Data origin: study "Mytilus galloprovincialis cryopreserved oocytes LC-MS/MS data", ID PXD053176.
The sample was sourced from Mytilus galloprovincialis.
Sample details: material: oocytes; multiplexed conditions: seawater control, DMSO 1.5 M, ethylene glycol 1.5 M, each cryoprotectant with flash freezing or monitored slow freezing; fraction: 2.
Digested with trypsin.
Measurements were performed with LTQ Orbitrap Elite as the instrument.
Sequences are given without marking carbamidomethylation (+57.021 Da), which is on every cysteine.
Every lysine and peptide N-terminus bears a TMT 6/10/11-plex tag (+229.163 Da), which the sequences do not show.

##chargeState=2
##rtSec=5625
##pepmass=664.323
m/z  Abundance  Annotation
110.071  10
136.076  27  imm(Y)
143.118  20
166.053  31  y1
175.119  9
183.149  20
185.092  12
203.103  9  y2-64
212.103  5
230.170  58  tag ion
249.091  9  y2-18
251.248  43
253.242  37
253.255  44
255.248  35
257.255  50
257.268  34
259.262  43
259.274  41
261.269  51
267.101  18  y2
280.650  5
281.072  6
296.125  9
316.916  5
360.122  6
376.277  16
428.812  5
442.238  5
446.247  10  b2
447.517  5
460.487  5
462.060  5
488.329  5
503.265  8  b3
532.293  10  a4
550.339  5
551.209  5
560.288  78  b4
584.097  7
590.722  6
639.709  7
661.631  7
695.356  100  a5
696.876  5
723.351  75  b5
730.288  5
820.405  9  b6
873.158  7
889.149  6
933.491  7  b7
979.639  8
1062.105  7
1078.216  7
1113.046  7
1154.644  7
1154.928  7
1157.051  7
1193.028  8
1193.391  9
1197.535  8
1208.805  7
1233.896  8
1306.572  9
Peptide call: SEGGYPIQTM(ox)
Assignment confidence: very strong, 99%
Monoisotopic mass: 1326.6329 Da
Explained intensity: 39%
Bond coverage: 8 of 9
Species: Mytilus galloprovincialis
Neutral mass: 1326.631 Da